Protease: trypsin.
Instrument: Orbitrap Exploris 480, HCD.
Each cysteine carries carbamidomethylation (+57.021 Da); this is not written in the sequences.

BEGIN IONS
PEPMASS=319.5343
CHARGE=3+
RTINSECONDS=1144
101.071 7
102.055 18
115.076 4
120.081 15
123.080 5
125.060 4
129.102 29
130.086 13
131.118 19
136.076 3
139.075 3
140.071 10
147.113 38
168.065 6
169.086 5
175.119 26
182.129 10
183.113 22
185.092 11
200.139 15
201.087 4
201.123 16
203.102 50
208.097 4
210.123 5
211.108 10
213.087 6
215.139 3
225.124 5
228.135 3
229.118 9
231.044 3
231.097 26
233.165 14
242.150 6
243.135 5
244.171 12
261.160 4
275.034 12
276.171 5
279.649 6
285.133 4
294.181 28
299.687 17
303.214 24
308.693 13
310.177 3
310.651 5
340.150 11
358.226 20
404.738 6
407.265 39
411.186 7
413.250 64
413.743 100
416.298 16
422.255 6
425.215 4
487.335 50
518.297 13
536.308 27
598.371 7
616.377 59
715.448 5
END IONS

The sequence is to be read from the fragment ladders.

The precursor's neutral mass is 955.581 Da, given m/z 319.5343 and charge 3+.

The y ions, taken from the C-terminus, build up from water plus a proton (19.018):
y1 175.119: +156.101 = R
y2 303.214: +128.095 = K
y3 416.298: +113.084 = L/I
y4 487.335: +71.037 = A
y5 616.377: +129.042 = E
y6 715.448: +99.071 = V
The last y ion falls 241.14 short of MH+, which corresponds to a gap that may be L/I + Q (this step gives no order)

Reading, N- to C-terminus: [gap 241.14]VEALKR (unresolved stretches are given as masses). L is written for L/I.

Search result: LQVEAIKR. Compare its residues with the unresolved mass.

LQ accounts for the 241.14 gap (calc. 241.143).
Total: 955.581 Da calculated, 955.581 Da from the precursor.

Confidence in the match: 0.99
Annotated peaks: imm(Q) (101.071) | imm(E) (102.055) | y1 (175.119) | y3-NH3^2+ (200.139) | int. EA (201.087) | int. VE-CO (201.123) | int. VE-H2O (211.108) | b2-NH3 (225.124) | int. QV (228.135) | int. VE (229.118) | b2 (242.150) | y4^2+ (244.171) | y5-H2O^2+ (299.687) | y2 (303.214) | y5^2+ (308.693) | y6^2+ (358.226) | y7-H2O^2+ (413.250) | y7-NH3^2+ (413.743) | y3 (416.298) | y7^2+ (422.255) | y4 (487.335) | y5-H2O (598.371) | y5 (616.377) | y6 (715.448)